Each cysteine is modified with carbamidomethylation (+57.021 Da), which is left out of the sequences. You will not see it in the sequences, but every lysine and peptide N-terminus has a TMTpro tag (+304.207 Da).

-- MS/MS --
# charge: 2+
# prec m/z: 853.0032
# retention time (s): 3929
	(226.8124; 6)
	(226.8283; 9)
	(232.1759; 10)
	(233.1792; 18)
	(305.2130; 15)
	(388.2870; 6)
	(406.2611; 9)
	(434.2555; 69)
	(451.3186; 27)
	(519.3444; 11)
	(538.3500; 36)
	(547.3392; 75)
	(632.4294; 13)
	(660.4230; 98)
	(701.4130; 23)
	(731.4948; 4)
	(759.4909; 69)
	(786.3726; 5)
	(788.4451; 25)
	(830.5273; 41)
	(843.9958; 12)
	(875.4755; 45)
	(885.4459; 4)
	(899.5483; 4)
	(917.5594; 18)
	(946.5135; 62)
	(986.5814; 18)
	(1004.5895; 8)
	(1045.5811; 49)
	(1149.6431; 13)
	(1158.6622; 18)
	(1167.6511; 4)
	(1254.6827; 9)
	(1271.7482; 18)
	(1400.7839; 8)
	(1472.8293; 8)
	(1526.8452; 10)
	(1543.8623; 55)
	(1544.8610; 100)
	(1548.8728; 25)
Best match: ELIVASSYSK (confident, 99%)
Mods: only the fixed ones; Chemical formula: C65[13C]14H131N13[15N]4O23; Error: -2.1 ppm; Bonds covered: 9 of 9; Neutral mass: 1703.992 Da; Stretches of unproven order: none
Annotated peaks:
| m/z | ion |
|---|---|
| 305.2130 | whole tag |
| 406.2611 | a1 |
| 434.2555 | b1 |
| 451.3186 | y1 |
| 519.3444 | a2 |
| 538.3500 | y2 |
| 547.3392 | b2 |
| 632.4294 | a3 |
| 660.4230 | b3 |
| 701.4130 | y3 |
| 731.4948 | a4 |
| 759.4909 | b4 |
| 788.4451 | y4 |
| 830.5273 | b5 |
| 843.9958 | parent-H2O(2+) |
| 875.4755 | y5 |
| 899.5483 | b6-H2O |
| 917.5594 | b6 |
| 946.5135 | y6 |
| 986.5814 | b7-H2O |
| 1004.5895 | b7 |
| 1045.5811 | y7 |
| 1149.6431 | b8-H2O |
| 1158.6622 | y8 |
| 1167.6511 | b8 |
| 1254.6827 | b9 |
| 1271.7482 | y9 |

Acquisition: Enzymatic digestion was performed using trypsin. Instrument: Orbitrap Fusion Lumos.